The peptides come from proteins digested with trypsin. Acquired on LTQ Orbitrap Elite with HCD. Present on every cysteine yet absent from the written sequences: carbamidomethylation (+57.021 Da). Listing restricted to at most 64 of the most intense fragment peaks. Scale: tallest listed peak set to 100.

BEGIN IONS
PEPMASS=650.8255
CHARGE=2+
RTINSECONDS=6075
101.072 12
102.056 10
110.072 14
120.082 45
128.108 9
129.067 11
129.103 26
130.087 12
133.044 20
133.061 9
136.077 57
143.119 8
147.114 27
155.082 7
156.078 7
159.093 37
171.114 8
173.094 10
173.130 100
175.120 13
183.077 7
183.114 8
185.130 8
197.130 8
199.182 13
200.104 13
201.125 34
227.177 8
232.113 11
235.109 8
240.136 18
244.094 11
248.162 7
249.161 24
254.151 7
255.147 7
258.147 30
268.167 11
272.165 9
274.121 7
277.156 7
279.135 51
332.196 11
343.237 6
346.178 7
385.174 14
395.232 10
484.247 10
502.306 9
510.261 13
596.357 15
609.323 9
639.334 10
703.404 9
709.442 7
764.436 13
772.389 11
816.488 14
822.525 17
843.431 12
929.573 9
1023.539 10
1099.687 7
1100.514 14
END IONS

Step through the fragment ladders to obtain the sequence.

With m/z 650.8255 and charge 2+, the precursor has a neutral mass of 1299.636 Da.

y ions, from the C-terminus, starting at water plus a proton (19.018):
y1 147.114: +128.096 = K
y2 248.162: +101.048 = T
y3 395.232: +147.070 = F
y4 510.261: +115.029 = D
y5 609.323: +99.062 = V
y6 772.389: +163.066 = Y
y7 843.431: +71.042 = A
From the final y ion to the full peptide (MH+): 457.21 = an open gap

b ladder as read from the N-terminus, with a proton (1.007) as the base:
b2 201.125: +200.118 = maybe L/I + S, or T + V; order not shown
b3 258.147: +57.022 = G

Joining the ladders at b 258.147 and y 843.431: 200.07 = maybe A + E; order not shown

The steps fix [200.118]G[200.07]AYVDFTK, where a mass stands for residues that they leave open.

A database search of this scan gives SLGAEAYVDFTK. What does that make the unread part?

200.118 = SL (calculated 200.116)
200.07 = AE (calculated 200.080)
Calculated mass 1299.635 Da; observed 1299.636 Da.

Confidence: 0.99
What each peak is: 101.072 = int GA-CO; 102.056 = imm(E); 120.082 = imm(F); 129.067 = int GA; 129.103 = y1-H2O; 130.087 = y1-NH3; 136.077 = imm(Y); 143.119 = int LG-CO; 147.114 = y1; 171.114 = int LG; 173.130 = a2; 183.114 = b2-H2O; 201.125 = b2; 235.109 = int AY; 240.136 = b3-H2O; 248.162 = y2; 258.147 = b3; 395.232 = y3; 510.261 = y4; 609.323 = y5; 772.389 = y6; 843.431 = y7